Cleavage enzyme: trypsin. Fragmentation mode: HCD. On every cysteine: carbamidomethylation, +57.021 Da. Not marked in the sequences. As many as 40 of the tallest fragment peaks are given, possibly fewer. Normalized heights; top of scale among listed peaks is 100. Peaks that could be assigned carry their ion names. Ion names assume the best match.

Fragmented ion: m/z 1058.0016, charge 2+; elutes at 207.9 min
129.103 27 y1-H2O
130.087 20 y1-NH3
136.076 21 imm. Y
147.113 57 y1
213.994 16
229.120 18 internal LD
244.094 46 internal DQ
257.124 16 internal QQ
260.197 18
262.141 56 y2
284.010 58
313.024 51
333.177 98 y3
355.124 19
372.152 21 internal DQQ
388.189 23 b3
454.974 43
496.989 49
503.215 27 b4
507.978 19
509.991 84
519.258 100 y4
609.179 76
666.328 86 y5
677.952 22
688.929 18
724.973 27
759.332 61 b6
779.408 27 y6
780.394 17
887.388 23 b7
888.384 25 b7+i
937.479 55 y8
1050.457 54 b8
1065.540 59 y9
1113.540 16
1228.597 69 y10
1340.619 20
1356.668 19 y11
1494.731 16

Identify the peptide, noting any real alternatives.
- [Gln->pyro-Glu]-QYLDQQQYQSALFWADK, 0.99

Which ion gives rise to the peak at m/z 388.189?
The annotation at m/z 388.189 is b3, which stands for the first 3 residues (QYL), charge 1+.

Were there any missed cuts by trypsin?
None present.

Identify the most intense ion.
The ion at m/z 519.258 is y4, corresponding to the last 4 residues (WADK), charge 1+.

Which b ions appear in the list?
b3, b4, b6, b7 and b8.